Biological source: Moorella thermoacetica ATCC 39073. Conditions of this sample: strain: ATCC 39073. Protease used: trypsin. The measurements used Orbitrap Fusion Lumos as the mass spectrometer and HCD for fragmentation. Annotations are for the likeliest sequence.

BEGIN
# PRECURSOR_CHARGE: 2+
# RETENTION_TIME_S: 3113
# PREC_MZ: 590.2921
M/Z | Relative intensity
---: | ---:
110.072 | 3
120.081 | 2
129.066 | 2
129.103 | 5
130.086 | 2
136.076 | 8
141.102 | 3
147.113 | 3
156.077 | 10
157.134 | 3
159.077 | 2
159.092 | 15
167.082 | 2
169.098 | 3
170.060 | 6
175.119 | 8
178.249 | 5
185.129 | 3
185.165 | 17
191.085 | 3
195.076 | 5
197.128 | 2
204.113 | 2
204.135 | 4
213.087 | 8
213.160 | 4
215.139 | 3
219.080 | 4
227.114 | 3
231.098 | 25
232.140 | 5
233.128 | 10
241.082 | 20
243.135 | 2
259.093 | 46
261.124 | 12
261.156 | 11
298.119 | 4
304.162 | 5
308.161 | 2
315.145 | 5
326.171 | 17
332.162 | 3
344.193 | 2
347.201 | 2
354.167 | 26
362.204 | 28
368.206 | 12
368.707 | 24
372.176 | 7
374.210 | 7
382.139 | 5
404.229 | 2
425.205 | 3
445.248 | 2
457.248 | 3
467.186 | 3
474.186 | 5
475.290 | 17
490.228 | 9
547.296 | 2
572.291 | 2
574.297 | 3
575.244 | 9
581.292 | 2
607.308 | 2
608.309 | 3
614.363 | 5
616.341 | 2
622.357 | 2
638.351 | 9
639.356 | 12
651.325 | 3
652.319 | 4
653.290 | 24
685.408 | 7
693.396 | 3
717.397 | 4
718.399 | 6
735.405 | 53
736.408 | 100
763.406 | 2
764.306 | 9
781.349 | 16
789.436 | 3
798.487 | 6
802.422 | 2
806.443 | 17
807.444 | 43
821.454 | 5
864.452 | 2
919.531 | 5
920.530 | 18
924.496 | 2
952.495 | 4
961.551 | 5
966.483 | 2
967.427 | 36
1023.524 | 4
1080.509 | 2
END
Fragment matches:
* 175.119 = y1
* 304.162 = y2
* 490.228 = y4
* 653.290 = y5
* 781.349 = y6
* 967.427 = y7
* 1080.509 = y8
* 213.160 = b2
* 185.165 = a2
* 581.292 = precursor-H2O++
* 136.076 = imm(Y)
* 159.092 = imm(W)
Best candidate: VIWQYGEER, probability 99%
Monoisotopic mass: 1178.5720 Da; Error: -2.0 ppm; Bonds covered: 7 of 8; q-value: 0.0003
Probable co-eluting peptide: EEIAPYLTGGK (2+, m/z 589.31): y1 147.113, y2 204.135, b2 259.093, y3 261.156, y4 362.204, b3 372.176, y5 475.290, y6 638.351, y7 735.405, y8 806.443, y9 919.531